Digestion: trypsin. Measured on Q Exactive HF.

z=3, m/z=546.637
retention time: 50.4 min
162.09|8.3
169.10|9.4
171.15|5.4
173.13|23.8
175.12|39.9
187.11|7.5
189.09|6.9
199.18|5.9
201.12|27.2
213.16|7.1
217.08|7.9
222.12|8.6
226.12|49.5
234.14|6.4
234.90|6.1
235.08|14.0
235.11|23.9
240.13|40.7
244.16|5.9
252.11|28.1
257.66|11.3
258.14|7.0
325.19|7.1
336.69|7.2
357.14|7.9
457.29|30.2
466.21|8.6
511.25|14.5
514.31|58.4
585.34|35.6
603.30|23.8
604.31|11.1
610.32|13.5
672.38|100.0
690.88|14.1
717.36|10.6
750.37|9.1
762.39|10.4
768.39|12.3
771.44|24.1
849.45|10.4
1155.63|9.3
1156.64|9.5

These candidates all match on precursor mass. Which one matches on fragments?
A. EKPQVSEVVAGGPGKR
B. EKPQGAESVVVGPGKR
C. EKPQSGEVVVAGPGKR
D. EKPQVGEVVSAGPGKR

It's D: EKPQVGEVVSAGPGKR.

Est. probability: 99%
Identified fragments: 175.12 -> y1, 457.29 -> y4, 514.31 -> y5, 257.66 -> y5^2, 585.34 -> y6, 672.38 -> y7, 336.69 -> y7^2, 771.44 -> y8, 690.88 -> y14^2, 258.14 -> b2, 768.39 -> b7, 240.13 -> b2-H2O, 169.10 -> b3-H2O^2, 750.37 -> b7-H2O, 849.45 -> b8-H2O, 187.11 -> int. VS, 226.12 -> int. PQ, 325.19 -> int. PQV, 511.25 -> int. PQVGE, 610.32 -> int. PQVGEV